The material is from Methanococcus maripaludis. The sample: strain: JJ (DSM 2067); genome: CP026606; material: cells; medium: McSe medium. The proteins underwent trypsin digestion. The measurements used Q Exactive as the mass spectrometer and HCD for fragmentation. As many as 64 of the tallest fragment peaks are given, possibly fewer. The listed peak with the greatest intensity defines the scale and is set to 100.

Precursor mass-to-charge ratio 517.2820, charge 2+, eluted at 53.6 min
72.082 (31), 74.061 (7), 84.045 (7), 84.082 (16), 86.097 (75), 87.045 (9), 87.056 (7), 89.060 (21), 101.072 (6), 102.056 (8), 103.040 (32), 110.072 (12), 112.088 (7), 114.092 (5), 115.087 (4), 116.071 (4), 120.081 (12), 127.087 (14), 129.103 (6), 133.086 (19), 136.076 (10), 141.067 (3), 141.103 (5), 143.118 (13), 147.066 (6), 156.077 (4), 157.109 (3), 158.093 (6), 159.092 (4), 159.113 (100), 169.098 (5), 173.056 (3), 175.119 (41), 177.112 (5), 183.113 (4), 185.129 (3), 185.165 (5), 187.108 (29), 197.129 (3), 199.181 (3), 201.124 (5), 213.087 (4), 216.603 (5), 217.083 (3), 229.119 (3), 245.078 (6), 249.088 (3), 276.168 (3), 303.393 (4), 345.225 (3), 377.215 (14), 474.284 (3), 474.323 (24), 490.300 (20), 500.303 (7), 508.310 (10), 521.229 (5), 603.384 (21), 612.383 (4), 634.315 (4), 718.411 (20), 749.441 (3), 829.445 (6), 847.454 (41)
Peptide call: SVEDILTTR, 99%
Calculated monoisotopic mass: 1032.5451 Da
Intensity explained: 59%
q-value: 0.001
Neutral mass: 1032.549 Da
Specificity: one end was not made by the enzyme
Order taken from the database: S1-V2
Assignments: [(175.119, "y1"), (276.168, "y2"), (377.215, "y3"), (490.300, "y4"), (603.384, "y5"), (718.411, "y6"), (847.454, "y7"), (187.108, "b2"), (157.109, "y1-H2O"), (158.093, "y1-NH3"), (829.445, "y7-H2O"), (169.098, "b2-H2O"), (159.113, "a2"), (201.124, "int(VE-CO)"), (217.083, "int(ED-CO)"), (229.119, "int(VE)"), (245.078, "int(ED)"), (72.082, "imm V"), (74.061, "imm T"), (84.045, "imm E-H2O"), (86.097, "imm L/I"), (102.056, "imm E"), (112.088, "imm R-NH3")]